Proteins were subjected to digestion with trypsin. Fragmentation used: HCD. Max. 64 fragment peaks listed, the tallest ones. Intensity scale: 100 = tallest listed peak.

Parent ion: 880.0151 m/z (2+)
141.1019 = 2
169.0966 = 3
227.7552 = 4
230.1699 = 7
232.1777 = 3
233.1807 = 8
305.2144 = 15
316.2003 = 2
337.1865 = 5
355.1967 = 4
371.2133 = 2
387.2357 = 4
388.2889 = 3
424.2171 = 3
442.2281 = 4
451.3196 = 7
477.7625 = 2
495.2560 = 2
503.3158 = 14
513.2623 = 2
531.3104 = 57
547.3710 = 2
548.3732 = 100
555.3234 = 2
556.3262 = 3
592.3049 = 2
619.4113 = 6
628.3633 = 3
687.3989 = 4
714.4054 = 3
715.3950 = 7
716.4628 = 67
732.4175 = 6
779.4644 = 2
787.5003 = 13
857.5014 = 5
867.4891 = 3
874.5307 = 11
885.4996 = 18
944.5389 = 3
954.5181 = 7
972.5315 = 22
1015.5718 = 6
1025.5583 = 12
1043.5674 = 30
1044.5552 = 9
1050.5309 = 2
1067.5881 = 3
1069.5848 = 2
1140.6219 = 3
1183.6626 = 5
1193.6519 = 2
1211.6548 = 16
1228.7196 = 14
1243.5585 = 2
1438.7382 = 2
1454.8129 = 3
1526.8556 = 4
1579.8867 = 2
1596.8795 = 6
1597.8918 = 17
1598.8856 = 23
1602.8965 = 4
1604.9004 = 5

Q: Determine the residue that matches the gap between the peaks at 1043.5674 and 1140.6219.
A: The residue mass of proline (P) is 97.0528, which matches the gap of 97.0545.

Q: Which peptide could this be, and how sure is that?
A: (ac)-PEPSK(tmtpro)SAPAPK(tmtpro)
Conf.: 0.99

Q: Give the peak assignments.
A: AP-CO internal (141.1019), AP internal (169.0966), tag ion (305.2144), APAP internal (337.1865), y1 (451.3196), b6-H2O²⁺ (477.7625), y2 (548.3732), y3 (619.4113), y4 (716.4628), y5 (787.5003), y6-NH3 (857.5014), b5-H2O (867.4891), y6 (874.5307), b5 (885.4996), a6 (944.5389), b6-H2O (954.5181), b6 (972.5315), a7 (1015.5718), b7-H2O (1025.5583), b7 (1043.5674), b8 (1140.6219), a9 (1183.6626), b9-H2O (1193.6519), b9 (1211.6548)

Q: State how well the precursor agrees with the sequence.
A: The computed m/z is 880.0159; the error is therefore -0.9 ppm.

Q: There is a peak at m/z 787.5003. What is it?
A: What appears at m/z 787.5003 is y5, namely the last 5 residues (APAPK), charge 1+.

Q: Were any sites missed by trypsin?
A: Count: 1. Location: after K5.